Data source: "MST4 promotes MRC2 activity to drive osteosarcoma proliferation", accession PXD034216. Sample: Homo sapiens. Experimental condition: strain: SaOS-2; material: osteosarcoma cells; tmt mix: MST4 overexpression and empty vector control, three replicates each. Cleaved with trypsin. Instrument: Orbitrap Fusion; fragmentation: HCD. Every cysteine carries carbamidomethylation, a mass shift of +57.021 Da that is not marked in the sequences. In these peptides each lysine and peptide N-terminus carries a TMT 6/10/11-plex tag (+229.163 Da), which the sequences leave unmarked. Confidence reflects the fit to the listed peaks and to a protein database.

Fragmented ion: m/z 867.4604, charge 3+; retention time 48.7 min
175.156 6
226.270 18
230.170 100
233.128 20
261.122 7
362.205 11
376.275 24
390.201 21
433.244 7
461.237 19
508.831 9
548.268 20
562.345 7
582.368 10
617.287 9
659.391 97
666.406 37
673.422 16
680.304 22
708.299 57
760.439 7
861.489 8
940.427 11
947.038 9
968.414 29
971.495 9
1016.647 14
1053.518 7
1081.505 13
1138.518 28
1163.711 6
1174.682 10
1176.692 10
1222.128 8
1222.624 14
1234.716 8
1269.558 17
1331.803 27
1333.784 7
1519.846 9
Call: CASCPYLGMPAFKPGEK
How sure: 0.99
Theoretical neutral mass: 2599.3569 Da
Mass error: +0.9 ppm
Matched intensity: 84%
Cleavages seen: 13 of 16
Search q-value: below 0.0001
From protein: Anamorsin (CIAPIN1, Q6FI81)
Location: 285-301
Observed mass: 2599.359 Da
Order not fixed by the main ion series: P5-Y6, P10-A11, G15-E16
Labelled peaks: 376.28 = y1 | 562.35 = y3 | 659.39 = y4 | 1016.65 = y5 | 508.83 = y5++ | 1163.71 = y6 | 582.37 = y6++ | 1331.80 = y8 | 666.41 = y8++ | 760.44 = y10++ | 947.04 = y13++ | 390.20 = b1 | 461.24 = b2 | 548.27 = b3 | 708.30 = b4 | 968.41 = b6 | 1081.51 = b7 | 1138.52 = b8 | 1269.56 = b9 | 971.50 = b13++ | 362.21 = a1 | 433.24 = a2 | 680.30 = a4 | 233.13 = int. PY-CO | 261.12 = int. PY | 673.42 = int. PAFK | 230.17 = tag ion